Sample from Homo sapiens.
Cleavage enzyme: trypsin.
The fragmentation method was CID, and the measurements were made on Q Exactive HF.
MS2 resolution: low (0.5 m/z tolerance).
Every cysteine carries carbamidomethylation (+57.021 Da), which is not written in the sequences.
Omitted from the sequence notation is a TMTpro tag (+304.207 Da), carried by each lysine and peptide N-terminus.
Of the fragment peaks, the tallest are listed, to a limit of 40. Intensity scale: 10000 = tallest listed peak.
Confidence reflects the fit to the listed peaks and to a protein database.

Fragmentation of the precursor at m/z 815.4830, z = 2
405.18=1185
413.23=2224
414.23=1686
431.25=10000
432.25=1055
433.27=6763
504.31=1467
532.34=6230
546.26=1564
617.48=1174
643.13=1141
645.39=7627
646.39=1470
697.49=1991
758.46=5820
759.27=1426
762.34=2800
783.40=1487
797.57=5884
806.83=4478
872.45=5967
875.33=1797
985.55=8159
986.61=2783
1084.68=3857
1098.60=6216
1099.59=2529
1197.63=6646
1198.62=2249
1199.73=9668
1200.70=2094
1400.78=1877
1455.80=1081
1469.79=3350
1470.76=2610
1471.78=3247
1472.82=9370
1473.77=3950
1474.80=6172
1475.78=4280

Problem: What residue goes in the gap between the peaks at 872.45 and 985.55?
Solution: The distance between the peaks is 113.10, which fits the residue mass of leucine or isoleucine (L/I), 113.08.

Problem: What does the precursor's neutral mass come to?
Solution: Multiplying (m/z − 1.00728) by 2 gives a neutral mass of 1628.951 Da.

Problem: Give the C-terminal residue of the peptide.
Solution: It is arginine (R).

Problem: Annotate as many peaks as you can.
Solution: 431.25: y4; 546.26: y5 +D; 872.45: y8 +NLV; 985.55: y9 +I; 1098.60: y10 +I; 1197.63: y11 +V; 433.27: b1 +Q; 532.34: b2 +V; 1084.68: b7; 1199.73: b8 +D; 1455.80: b11 +QAG; 413.23: y4-H2O; 405.18: a1; 504.31: a2; 617.48: a3; 645.39: b3 or y6; 758.46: b4 or y7; 806.83: parent-H2O++; 432.25: y4 iso1; 986.61: y9 iso1; 1099.59: y10 iso1; 1198.62: y11 iso1; 1200.70: b8 iso1

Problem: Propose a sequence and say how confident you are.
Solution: QVIINLVDQAGR (prob. 99%)

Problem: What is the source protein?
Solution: Phosphatidylinositide phosphatase SAC2 (INPP5F, Q9Y2H2), residues 372 to 383.

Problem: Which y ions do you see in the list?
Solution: y4, y5, y8, y9, y10 and y11.

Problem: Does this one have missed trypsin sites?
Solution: Missed sites: 0.

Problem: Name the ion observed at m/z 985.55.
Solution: The identity of the m/z 985.55 peak is y9: the last 9 residues (INLVDQAGR), charge 1+.